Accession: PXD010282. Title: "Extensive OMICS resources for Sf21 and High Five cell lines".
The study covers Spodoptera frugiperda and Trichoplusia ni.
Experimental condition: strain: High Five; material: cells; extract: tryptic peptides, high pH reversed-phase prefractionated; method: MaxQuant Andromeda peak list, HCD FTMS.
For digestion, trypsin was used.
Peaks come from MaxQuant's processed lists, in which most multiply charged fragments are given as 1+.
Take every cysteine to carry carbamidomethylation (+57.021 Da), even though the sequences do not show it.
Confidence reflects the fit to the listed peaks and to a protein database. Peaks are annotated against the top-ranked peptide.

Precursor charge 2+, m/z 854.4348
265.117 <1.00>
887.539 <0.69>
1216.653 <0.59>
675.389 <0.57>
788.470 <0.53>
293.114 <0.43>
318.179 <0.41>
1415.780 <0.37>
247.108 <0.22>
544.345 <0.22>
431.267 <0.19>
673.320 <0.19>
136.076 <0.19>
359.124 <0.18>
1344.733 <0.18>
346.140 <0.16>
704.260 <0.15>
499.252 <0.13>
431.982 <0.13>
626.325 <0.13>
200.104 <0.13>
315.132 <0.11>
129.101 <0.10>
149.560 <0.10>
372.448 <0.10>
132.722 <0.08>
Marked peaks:
m/z 318.179: y3 +GNK
m/z 431.267: y4 +L
m/z 544.345: y5 +L
m/z 675.389: y6 +M
m/z 788.470: y7 +I
m/z 887.539: y8 +V
m/z 1216.653: y11 +DDV
m/z 1344.733: y12 +Q
m/z 1415.780: y13 +A
m/z 293.114: b2 +EY
m/z 129.101: y1-H2O
m/z 346.140: b3-H2O
m/z 704.260: b6-H2O
m/z 265.117: a2
m/z 200.104: int AQ
m/z 315.132: int AQD
m/z 136.076: imm(Y)
Sequence: EYAQDDVVIMLLGNK (99%)
Elemental formula: C75H122N18O25S; Monoisotopic mass: 1706.8549 Da; Error: +0.1 ppm; Bonds covered: 9 of 14; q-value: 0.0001; Neutral mass: 1706.855 Da; Order taken from the database: E1-Y2, D5-V7, G13-K15